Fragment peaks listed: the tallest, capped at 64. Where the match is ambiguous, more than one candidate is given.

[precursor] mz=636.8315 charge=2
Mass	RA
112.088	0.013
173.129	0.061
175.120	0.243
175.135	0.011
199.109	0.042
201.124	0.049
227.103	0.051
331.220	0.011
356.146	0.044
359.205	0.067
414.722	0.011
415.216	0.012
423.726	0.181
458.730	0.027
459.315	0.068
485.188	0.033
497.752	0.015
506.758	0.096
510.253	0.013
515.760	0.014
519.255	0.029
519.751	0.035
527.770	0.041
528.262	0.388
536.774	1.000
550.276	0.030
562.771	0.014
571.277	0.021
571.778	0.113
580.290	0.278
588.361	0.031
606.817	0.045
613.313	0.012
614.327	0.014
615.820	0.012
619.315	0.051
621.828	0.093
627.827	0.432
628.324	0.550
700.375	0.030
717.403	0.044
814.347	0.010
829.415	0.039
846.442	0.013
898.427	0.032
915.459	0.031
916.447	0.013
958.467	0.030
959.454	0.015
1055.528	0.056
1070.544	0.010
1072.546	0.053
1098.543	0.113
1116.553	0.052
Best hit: LSPEEEEKRR [very high]
Elemental formula: C52H89N17O20
Theoretical neutral mass: 1271.6470 Da
Backbone bonds with an ion: 8 of 9
Neutral mass: 1271.648 Da
Residues the ladder does not order: P3-E4
What each peak is: 175.120: y1 +R | 331.220: y2 +R | 459.315: y3 +K | 588.361: y4 +E | 717.403: y5 +E | 359.205: y5++ | 846.442: y6 +E | 423.726: y6++ | 1072.546: y8 +PE | 536.774: y8++ | 580.290: y9++ +S | 201.124: b2 +LS | 814.347: b7 | 1098.543: b9 +KR | 700.375: y5-NH3 | 829.415: y6-NH3 | 414.722: y6-H2O++ | 415.216: y6-NH3++ | 958.467: y7-NH3 | 527.770: y8-H2O++ | 528.262: y8-NH3++ | 571.778: y9-NH3++ | 173.129: a2 | 1070.544: a9 | 627.827: p-H2O++ | 628.324: p-NH3++ | 199.109: int PE-CO | 227.103: int PE | 356.146: int PEE | 485.188: int PEEE | 112.088: Imm-R-NH3

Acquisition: This sample is of Homo sapiens origin. The technique used to fragment the peptides was HCD.